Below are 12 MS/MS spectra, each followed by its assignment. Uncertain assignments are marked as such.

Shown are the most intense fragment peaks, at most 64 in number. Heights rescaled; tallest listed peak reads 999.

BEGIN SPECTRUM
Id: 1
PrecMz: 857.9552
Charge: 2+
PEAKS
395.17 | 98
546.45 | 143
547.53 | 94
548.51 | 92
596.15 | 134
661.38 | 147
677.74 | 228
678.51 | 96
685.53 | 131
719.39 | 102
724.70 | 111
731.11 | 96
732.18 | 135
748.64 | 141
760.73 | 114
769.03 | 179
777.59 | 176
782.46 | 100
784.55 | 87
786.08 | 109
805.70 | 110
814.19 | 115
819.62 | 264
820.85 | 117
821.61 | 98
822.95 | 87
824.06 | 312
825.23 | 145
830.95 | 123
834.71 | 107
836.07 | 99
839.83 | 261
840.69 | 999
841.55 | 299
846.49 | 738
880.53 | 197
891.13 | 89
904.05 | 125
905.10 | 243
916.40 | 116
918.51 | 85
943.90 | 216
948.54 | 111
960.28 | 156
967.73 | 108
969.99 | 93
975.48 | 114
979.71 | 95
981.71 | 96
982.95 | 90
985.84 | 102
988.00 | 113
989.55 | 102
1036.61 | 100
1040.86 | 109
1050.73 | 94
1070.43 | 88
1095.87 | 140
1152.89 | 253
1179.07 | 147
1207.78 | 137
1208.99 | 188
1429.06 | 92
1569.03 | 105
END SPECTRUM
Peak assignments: {"y7": 819.62, "y5": 677.74, "y6": 748.64, "y11": 1207.78, "y8": 948.54, "b10": 967.73}
Proposed sequence: [-17.0265]-QAVILSATEAAEM[+15.9949]ILR
Reliability: 0.90
Theoretical neutral mass: 1713.8971 Da
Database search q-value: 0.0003
Order not shown by the fragments: Q1-L5, S6-T8, E12-R16

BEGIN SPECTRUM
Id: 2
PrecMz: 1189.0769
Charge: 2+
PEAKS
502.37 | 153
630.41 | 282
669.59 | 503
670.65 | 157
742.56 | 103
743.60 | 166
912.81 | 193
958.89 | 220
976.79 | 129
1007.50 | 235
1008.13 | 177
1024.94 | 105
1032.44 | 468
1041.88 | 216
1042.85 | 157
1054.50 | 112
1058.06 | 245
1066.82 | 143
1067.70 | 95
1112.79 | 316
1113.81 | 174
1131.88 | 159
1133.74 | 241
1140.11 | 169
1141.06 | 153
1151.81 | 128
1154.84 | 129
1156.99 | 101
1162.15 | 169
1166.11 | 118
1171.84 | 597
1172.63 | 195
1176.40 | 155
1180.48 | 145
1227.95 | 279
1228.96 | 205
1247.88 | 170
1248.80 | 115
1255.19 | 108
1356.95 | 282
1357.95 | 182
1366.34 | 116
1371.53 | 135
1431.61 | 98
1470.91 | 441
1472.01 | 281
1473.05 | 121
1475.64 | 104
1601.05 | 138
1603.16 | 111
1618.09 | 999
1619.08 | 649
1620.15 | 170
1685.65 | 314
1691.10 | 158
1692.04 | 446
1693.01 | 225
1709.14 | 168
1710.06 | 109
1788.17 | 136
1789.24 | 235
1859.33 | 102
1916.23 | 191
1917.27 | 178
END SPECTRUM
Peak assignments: {"y14": 1618.09, "y14 isotope": 1619.08, "y6": 669.59, "y19++": 1032.44, "b15-NH3": 1692.04, "y13": 1470.91, "y10": 1112.79, "b6-NH3": 630.41, "y12": 1356.95, "y13 isotope": 1472.01, "y11": 1227.95, "b10-NH3": 1133.74, "b15-NH3 isotope": 1693.01, "y18++": 958.89, "y9": 1041.88, "y11 isotope": 1228.96, "y8": 912.81, "y18": 1916.23, "y12 isotope": 1357.95, "y18 isotope": 1917.27, "y10 isotope": 1113.81, "b11-H2O": 1247.88, "b15": 1709.14, "b7-NH3": 743.60, "b15-H2O": 1691.10, "y6 isotope": 670.65, "y9 isotope": 1042.85, "b4-NH3": 502.37, "p-H2O++": 1180.48, "y14-NH3": 1601.05, "y16": 1788.17, "b15 isotope": 1710.06, "b7-H2O": 742.56, "y17": 1859.33}
Proposed sequence: QWFGAGIFNEDAENEPVNIVK
Reliability: 0.99
Theoretical neutral mass: 2376.1386 Da
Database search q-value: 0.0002
Order not shown by the fragments: Q1-W2, G6-I7, N14-E15, P16-K21

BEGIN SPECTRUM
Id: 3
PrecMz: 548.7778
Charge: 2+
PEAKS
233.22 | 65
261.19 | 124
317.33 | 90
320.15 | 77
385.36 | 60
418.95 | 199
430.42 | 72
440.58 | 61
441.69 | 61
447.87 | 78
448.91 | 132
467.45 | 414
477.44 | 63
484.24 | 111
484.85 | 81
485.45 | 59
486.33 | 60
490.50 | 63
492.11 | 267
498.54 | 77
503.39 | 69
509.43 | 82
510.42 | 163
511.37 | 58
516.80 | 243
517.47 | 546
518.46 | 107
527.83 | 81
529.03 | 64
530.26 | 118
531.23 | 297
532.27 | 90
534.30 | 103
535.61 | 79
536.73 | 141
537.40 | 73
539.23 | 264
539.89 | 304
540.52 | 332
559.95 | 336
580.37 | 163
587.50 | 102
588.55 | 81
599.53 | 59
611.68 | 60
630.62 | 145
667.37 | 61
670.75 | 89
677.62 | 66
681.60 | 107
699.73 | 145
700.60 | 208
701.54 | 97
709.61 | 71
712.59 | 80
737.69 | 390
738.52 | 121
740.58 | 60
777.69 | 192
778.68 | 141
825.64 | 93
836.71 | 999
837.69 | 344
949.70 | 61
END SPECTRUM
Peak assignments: {"y5": 517.47, "b4": 467.45, "p-H2O++": 539.89, "y7": 777.69, "b5": 580.37, "y6": 630.62, "y5 isotope": 518.46, "y3": 317.33, "b3": 320.15, "y4": 430.42, "b6": 667.37, "y9": 949.70}
Proposed sequence: M[+15.9949]GDFLSLAAR
Reliability: 0.99
Theoretical neutral mass: 1095.5383 Da
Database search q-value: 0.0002
Order not shown by the fragments: G2-D3, A8-R10

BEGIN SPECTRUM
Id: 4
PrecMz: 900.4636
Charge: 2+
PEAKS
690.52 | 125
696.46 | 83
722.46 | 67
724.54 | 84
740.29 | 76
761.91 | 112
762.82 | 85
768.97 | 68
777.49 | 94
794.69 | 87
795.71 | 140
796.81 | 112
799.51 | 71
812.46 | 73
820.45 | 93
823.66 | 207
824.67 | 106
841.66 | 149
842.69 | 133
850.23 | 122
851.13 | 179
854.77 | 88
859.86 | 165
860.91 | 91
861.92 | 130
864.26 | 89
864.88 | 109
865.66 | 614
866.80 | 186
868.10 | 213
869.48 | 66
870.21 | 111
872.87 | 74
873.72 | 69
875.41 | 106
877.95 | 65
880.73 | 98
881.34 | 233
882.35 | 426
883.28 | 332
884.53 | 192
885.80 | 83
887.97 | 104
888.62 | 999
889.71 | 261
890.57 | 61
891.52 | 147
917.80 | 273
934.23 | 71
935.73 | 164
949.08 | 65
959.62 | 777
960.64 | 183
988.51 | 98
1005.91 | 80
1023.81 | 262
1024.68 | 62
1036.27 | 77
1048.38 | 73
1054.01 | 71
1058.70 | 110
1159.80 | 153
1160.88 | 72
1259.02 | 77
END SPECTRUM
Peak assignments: {"y9": 888.62, "y10": 959.62, "y9 isotope": 889.71, "b8-H2O": 823.66, "y10 isotope": 960.64, "y12": 1159.80, "b8": 841.66, "p-H2O++": 891.52, "y11": 1058.70, "b8-H2O isotope": 824.67, "b7-H2O": 724.54, "y12 isotope": 1160.88}
Proposed sequence: LEEAVVTVAPGNEAASSR
Reliability: 0.90
Theoretical neutral mass: 1798.9061 Da
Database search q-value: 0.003
Order not shown by the fragments: L1-V6, P10-R18

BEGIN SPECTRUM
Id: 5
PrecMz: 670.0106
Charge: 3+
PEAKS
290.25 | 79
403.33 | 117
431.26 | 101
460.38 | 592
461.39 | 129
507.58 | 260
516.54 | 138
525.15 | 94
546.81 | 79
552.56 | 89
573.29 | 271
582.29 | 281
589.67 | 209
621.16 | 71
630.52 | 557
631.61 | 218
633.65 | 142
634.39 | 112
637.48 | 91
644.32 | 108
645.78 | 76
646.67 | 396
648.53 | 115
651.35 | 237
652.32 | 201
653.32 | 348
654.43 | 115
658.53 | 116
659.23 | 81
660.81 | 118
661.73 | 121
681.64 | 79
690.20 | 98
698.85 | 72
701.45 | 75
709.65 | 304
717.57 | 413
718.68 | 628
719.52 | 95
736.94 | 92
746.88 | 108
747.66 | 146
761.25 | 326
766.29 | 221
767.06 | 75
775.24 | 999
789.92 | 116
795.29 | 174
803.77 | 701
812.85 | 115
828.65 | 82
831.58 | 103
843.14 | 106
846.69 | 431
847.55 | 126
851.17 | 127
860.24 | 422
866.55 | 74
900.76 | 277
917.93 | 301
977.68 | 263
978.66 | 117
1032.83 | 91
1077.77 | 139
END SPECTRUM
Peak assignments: {"b14++": 775.24, "b15++": 803.77, "b13++ or b6": 718.68, "y4": 460.38, "y6": 630.52, "y8": 846.69, "b16++": 860.24, "y7": 717.57, "b11++": 646.67, "b13-H2O++": 709.65, "b17++": 917.93, "b10++": 582.29, "y9": 977.68, "b9-H2O++": 507.58, "y17+++": 651.35, "y6 isotope": 631.61, "y11++": 589.67, "b9++": 516.54, "y4 isotope": 461.39, "b16-H2O++": 851.17, "y8 isotope": 847.55, "y3": 403.33, "y9 isotope": 978.66, "b7": 831.58, "b12++": 690.20, "y8-H2O": 828.65, "y2": 290.25, "b6-NH3": 701.45}
Proposed sequence: GRFDELISLMESGLGLDR
Reliability: 0.99
Theoretical neutral mass: 2007.0095 Da
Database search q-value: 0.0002
Order not shown by the fragments: R2-I7, S8-L9, G13-L14

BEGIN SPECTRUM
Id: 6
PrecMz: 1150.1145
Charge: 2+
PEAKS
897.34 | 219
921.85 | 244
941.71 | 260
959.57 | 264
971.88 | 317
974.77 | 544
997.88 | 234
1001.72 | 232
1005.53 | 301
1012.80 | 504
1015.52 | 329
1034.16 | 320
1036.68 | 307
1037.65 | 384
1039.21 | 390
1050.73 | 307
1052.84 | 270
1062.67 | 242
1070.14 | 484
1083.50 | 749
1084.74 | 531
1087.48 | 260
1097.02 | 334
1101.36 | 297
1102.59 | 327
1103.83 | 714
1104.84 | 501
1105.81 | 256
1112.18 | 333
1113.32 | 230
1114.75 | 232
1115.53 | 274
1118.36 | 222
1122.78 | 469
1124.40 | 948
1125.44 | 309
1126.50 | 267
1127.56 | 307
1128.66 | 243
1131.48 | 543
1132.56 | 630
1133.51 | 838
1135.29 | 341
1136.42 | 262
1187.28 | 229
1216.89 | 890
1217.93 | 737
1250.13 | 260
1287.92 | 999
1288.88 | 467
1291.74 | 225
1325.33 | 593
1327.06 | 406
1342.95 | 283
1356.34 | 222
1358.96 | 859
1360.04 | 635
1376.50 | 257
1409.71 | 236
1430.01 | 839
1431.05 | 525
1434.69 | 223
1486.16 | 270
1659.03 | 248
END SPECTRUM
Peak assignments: {"y12": 1287.92, "y11": 1216.89, "y13": 1358.96, "y14": 1430.01, "y11 isotope": 1217.93, "y10": 1103.83, "y13 isotope": 1360.04, "y9": 974.77, "y14 isotope": 1431.05, "b10": 1012.80, "y10 isotope": 1104.84, "y12 isotope": 1288.88, "b9": 941.71}
Proposed sequence: LQLASEDIAAALEDQSTAALLR
Reliability: 0.90
Theoretical neutral mass: 2298.2067 Da
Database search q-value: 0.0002
Order not shown by the fragments: L1-I8, D14-R22

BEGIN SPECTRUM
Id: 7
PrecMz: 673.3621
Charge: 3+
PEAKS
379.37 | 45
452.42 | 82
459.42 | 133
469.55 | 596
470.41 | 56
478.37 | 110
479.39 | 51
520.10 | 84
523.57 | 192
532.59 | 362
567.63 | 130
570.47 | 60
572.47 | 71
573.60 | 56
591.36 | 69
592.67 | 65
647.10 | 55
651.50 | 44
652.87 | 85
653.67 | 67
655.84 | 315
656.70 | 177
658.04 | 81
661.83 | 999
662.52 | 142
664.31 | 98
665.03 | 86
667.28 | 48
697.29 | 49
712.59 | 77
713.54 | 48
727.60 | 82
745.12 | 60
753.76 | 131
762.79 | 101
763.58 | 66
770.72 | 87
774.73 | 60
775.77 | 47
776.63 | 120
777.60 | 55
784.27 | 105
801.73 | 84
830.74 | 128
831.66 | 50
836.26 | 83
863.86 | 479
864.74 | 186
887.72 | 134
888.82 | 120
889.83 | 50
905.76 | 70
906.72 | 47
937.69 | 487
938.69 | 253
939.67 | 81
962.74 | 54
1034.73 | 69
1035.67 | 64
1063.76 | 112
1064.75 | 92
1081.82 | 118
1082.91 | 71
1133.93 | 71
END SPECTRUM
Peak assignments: {"y7++": 469.55, "y7": 937.69, "b11-H2O++": 532.59, "y7 isotope": 938.69, "b15++": 784.27, "y13++": 762.79, "y8++": 520.10, "b14++": 727.60, "y3": 452.42, "b6-NH3": 591.36, "y9++": 570.47}
Proposed sequence: QPVAVIVDGTTPQFINYR
Reliability: 0.90
Theoretical neutral mass: 2017.0633 Da
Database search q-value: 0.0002
Order not shown by the fragments: Q1-V5, I6-G9, P12-F14, N16-R18

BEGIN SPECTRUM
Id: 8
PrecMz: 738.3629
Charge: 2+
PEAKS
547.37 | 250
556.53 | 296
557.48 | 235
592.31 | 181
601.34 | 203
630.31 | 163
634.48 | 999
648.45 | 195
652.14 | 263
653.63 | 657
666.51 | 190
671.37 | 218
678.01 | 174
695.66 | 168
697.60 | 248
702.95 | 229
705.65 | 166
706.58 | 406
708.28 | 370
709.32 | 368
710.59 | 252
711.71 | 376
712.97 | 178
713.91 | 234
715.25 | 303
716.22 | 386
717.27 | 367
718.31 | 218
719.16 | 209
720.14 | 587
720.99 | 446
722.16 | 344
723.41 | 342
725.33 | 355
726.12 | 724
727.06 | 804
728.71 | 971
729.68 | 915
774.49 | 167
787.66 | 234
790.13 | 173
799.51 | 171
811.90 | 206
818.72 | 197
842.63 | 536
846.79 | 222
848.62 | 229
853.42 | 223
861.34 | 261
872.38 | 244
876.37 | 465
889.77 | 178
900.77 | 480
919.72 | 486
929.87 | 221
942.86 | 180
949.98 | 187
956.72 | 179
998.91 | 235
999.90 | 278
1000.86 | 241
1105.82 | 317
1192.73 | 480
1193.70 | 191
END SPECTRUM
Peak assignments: {"y6": 634.48, "y12++": 653.63, "b8": 842.63, "y8": 919.72, "y11": 1192.73, "y10": 1105.82, "y5": 547.37, "b6": 557.48, "y11 isotope": 1193.70}
Proposed sequence: GLISGEWVSAEDGR
Reliability: 0.98
Theoretical neutral mass: 1474.7052 Da
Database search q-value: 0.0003
Order not shown by the fragments: G1-L2, G5-E6, W7-V8, A10-R14

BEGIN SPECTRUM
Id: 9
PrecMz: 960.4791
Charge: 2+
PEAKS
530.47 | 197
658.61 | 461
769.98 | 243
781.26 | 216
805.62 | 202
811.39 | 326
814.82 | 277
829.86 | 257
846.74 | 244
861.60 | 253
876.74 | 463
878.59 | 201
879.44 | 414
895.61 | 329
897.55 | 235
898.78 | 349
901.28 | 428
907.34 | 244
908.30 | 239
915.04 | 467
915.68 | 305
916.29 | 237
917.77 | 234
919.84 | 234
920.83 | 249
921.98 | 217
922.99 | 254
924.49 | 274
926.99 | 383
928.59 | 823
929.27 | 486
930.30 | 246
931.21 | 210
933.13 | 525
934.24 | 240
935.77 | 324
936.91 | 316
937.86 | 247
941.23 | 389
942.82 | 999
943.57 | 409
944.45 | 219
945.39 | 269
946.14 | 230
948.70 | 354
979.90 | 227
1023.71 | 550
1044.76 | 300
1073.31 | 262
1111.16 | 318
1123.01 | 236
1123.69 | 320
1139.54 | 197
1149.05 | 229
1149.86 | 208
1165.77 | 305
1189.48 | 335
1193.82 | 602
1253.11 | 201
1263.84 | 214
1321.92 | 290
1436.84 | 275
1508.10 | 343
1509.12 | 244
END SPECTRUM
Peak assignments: {"y12": 1193.82, "y10": 1023.71, "y9": 876.74, "y7": 658.61, "y15": 1508.10, "y16++": 811.39, "b9": 1044.76, "y13": 1321.92, "y14": 1436.84, "y15 isotope": 1509.12, "b8": 897.55, "y8": 805.62, "y5": 530.47}
Proposed sequence: WLIADQGIM[+15.9949]AM[+15.9949]GAANAVR
Reliability: 0.99
Theoretical neutral mass: 1918.9393 Da
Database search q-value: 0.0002
Order not shown by the fragments: W1-L2, G7-I8, G12-A13, A14-R18

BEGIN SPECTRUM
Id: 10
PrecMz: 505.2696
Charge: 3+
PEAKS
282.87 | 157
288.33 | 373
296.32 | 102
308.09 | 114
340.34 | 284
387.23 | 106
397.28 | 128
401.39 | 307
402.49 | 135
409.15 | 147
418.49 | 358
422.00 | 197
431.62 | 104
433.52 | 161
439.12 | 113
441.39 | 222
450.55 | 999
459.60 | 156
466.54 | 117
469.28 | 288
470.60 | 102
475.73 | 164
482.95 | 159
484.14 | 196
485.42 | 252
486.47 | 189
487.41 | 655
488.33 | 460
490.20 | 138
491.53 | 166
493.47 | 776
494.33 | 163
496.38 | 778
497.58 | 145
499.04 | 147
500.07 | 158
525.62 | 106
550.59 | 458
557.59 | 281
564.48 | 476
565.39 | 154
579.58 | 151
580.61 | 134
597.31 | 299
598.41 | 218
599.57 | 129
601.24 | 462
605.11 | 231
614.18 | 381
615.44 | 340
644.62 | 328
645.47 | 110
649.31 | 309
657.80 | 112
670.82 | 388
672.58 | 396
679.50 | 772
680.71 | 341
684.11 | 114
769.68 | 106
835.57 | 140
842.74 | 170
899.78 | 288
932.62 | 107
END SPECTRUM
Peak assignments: {"y7++": 450.55, "y5": 679.50, "y4": 564.48, "y10++": 601.24, "y9++": 550.59, "b7": 672.58, "b12++": 670.82, "b11++": 614.18, "y2": 288.33, "b8++": 418.49, "b6": 615.44, "y3": 401.39, "y5++": 340.34, "b10++": 557.59, "y6++": 422.00, "y4 isotope": 565.39, "b8": 835.57, "b4-H2O": 397.28, "b3-H2O": 296.32}
Proposed sequence: EAITSIGYDYILR
Reliability: 0.99
Theoretical neutral mass: 1512.7824 Da
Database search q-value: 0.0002
Order not shown by the fragments: E1-I3, S5-I6

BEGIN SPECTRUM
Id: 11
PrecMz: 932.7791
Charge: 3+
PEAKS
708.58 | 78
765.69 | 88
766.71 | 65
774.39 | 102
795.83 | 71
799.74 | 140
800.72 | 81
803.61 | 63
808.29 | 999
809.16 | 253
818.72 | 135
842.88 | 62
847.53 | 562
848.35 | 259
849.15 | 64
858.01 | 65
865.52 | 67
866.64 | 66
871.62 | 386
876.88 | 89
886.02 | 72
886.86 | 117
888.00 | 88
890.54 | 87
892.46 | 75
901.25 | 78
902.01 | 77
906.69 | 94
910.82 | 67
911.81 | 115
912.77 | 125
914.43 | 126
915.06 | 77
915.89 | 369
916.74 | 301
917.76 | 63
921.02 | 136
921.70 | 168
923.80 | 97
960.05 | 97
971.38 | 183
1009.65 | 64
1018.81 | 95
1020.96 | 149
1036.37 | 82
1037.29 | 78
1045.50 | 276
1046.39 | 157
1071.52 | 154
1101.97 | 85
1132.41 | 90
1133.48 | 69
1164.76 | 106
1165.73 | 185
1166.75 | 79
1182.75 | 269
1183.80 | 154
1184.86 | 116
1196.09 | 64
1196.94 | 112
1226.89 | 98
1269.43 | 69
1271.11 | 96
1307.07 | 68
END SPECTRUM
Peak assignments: {"y15++": 808.29, "y8-NH3": 847.53, "y8-NH3 isotope": 848.35, "y17++": 886.02, "b17++": 842.88}
Proposed sequence: GTYDSAIGNFGVPQYGGTM[+15.9949]VGTVTYPK
Reliability: 0.60
Alternatives: something unlisted (confidence 0.40)

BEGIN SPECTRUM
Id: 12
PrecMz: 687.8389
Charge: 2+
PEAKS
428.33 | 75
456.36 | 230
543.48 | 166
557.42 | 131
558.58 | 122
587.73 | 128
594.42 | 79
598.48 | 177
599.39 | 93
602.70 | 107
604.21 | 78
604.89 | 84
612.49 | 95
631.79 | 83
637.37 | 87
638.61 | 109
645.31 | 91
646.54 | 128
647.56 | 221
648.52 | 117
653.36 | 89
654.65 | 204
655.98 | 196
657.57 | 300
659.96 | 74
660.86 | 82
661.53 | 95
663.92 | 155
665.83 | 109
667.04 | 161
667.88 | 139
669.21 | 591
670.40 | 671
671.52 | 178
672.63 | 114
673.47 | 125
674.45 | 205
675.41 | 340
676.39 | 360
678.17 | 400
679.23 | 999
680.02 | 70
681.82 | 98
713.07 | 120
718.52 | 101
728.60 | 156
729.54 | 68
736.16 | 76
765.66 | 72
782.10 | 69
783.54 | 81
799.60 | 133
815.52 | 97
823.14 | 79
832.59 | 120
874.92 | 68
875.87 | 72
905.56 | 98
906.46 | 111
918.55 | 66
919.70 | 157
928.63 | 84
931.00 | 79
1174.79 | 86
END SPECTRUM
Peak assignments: {"p-H2O++": 679.23, "y6": 657.57, "b6": 647.56, "y5": 543.48, "b9": 919.70, "y7": 728.60, "y8": 799.60, "b8": 832.59, "b6 isotope": 648.52, "y12++": 638.61, "b7": 718.52, "b8-NH3": 815.52, "y9": 928.63, "y7 isotope": 729.54}
Proposed sequence: VAFEEAANSPSPR
Reliability: 0.99
Theoretical neutral mass: 1373.6575 Da
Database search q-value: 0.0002
Order not shown by the fragments: A2-E4, P10-R13

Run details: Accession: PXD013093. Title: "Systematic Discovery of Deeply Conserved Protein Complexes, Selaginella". The sample originates from Selaginella moellendorffii. The enzyme used for digestion was trypsin. Measurements were performed with Orbitrap Fusion Lumos as the instrument. Fragments were measured at unit resolution, so match them within 0.5 m/z.